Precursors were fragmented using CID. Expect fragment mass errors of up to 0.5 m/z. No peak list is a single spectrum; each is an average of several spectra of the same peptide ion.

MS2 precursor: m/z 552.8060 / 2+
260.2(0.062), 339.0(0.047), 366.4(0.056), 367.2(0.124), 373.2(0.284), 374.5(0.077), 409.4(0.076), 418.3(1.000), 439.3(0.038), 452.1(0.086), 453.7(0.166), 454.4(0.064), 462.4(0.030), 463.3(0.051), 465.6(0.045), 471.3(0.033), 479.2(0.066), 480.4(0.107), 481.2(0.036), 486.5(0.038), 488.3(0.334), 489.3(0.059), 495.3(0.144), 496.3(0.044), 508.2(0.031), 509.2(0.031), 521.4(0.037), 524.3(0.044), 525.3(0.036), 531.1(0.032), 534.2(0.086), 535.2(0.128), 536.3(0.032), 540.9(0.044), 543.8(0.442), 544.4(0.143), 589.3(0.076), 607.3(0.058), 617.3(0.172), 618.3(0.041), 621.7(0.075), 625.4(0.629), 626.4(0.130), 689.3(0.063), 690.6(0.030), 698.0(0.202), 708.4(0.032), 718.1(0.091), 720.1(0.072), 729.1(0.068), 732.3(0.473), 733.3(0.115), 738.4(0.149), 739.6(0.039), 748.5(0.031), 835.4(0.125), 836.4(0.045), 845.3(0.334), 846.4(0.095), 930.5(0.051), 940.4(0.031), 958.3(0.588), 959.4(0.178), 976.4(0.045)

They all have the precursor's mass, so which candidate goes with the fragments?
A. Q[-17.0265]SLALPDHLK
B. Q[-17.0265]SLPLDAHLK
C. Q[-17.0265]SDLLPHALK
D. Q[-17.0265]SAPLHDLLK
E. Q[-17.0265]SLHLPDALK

Answer: D
Matched b and y ions stand at 6 for A, 6 for B, 4 for C, 15 for D and 5 for E.

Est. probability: 0.99
Fragment ions:
y2: 260.2
y3: 373.2
y4: 488.3
y5: 625.4
y6: 738.4
y7: 835.4
y7++: 418.3
y8++: 453.7
b4: 367.2
b5: 480.4
b6: 617.3
b7: 732.3
b8: 845.3
b9: 958.3
y4-NH3: 471.3
y5-H2O: 607.3
b5-NH3: 463.3
b9-H2O: 940.4
a6: 589.3
a9: 930.5
precursor-H2O++: 543.8
b5 M+1: 481.2
y4 M+1: 489.3
b6 M+1: 618.3
y5 M+1: 626.4
b7 M+1: 733.3
y6 M+1: 739.6
y7 M+1: 836.4
b8 M+1: 846.4
b9 M+1: 959.4